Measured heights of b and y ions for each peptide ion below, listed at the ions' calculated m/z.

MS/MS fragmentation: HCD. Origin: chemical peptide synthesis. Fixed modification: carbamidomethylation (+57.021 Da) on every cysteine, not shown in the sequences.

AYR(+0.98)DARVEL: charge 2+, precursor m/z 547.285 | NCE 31
- [132.102 11] (y1)
- [235.108 32] (b2)
- [261.145 2] (y2)
- [360.213 1] (y3)
- [367.683 2] (b6^2)
- [392.193 3] (b3)
- [430.235 4] (y7^2)
- [481.738 2] (b8^2)
- [511.767 4] (y8^2)
- [516.314 7] (y4)
- [587.351 41] (y5)
- [702.378 100] (y6)
- [734.358 4] (b6)
- [833.426 4] (b7)
- [859.463 28] (y7)
- [962.469 4] (b8)

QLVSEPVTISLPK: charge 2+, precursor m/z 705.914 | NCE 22
- [242.150 32] (b2)
- [244.166 15] (y2)
- [341.218 23] (b3)
- [357.250 2] (y3)
- [427.771 14] (y8^2)
- [428.250 3] (b4)
- [444.282 8] (y4)
- [492.292 2] (y9^2)
- [535.808 4] (y10^2)
- [557.293 9] (b5)
- [557.366 3] (y5)
- [585.342 6] (y11^2)
- [658.413 7] (y6)
- [757.482 2] (y7)
- [854.535 100] (y8)
- [983.577 14] (y9)
- [1070.609 65] (y10)
- [1169.678 48] (y11)
- [1282.762 2] (y12)

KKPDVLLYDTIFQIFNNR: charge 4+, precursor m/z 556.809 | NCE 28
- [129.102 6] (b2^2)
- [175.119 3] (y1)
- [257.197 3] (b2)
- [275.640 10] (y4^2)
- [289.162 5] (y2)
- [332.182 3] (y5^2)
- [341.218 4] (b6^2)
- [397.760 4] (b7^2)
- [403.205 24] (y3)
- [469.277 3] (b4)
- [469.746 13] (y7^2)
- [536.805 11] (b9^2)
- [550.273 100] (y4)
- [568.345 5] (b5)
- [587.329 41] (b10^2)
- [643.871 47] (b11^2)
- [663.357 68] (y5)
- [681.429 13] (b6)
- [717.406 17] (b12^2)
- [781.435 36] (b13^2)
- [791.416 36] (y6)
- [794.513 9] (b7)
- [837.977 7] (b14^2)
- [938.484 22] (y7)
- [957.577 5] (b8)
- [1173.651 14] (b10)
- [1286.735 3] (b11)